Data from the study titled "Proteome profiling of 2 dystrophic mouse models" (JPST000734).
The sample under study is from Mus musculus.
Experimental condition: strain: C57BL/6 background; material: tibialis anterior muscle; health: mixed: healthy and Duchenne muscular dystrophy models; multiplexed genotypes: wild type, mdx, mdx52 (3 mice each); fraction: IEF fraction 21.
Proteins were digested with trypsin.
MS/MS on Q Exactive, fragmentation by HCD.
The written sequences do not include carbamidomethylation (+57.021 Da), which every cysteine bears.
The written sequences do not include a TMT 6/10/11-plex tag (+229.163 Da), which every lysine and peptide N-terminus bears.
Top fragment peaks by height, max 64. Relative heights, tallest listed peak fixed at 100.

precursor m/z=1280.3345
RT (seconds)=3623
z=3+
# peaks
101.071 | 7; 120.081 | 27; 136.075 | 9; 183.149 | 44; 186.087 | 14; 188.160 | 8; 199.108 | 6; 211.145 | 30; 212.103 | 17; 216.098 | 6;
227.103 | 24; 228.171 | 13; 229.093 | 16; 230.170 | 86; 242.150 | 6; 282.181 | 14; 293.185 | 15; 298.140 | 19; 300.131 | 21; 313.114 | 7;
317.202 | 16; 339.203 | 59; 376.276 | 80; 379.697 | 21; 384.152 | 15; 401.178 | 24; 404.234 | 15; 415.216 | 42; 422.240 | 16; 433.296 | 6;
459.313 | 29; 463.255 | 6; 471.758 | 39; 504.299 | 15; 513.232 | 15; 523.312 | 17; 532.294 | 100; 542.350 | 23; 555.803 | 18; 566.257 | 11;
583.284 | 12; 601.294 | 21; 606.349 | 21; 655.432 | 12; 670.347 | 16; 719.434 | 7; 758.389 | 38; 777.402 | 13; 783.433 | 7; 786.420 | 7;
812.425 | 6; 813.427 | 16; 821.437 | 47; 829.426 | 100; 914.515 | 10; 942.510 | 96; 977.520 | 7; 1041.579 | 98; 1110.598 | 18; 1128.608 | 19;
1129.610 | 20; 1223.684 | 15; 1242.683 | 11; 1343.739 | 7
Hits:
* SSQPEALVSLTNNAVAFAPLQTLTDEEIM(ox)M(ox)K [90%]
Mods: oxidation on M29 and oxidation on M30 | Cleavages seen: 12 of 30 | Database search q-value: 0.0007 | Source protein: Short/branched chain specific acyl-CoA dehydrogenase, mitochondrial (Acadsb, Q9DBL1) | Position in protein: 35-65 | Observed mass: 3837.982 Da | Residues whose order the peaks leave open: P4-E5, L10-E27
Interpreted peaks: 829.426 (b6), 532.294 (b3), 1041.579 (b8), 942.510 (b7), 230.170 (tag ion), 376.276 (y1), 339.203 (int. PLQ), 183.149 (int. PL-CO), 758.389 (b5), 211.145 (int. PL), 459.313 (y2-CH4SO), 120.081 (immonium F), 401.178 (int. TNNA), 227.103 (int. PE), 606.349 (y3-CH4SO), 300.131 (int. NNA), 1129.610 (b9 isotope), 1128.608 (b9), 298.140 (int. PEA), 1110.598 (b9-H2O), 523.312 (y2), 229.093 (int. NN), 317.202 (b1), 670.347 (y3), 404.234 (b2), 1223.684 (b10-H2O), 504.299 (a3), 282.181 (int. APL), 186.087 (int. NA), 914.515 (a7), 783.433 (y4), 101.071 (immonium Q), 977.520 (y6-CH4SO), 719.434 (y4-CH4SO), 216.098 (int. SQ), 242.150 (int. LQ), 199.108 (int. PE-CO)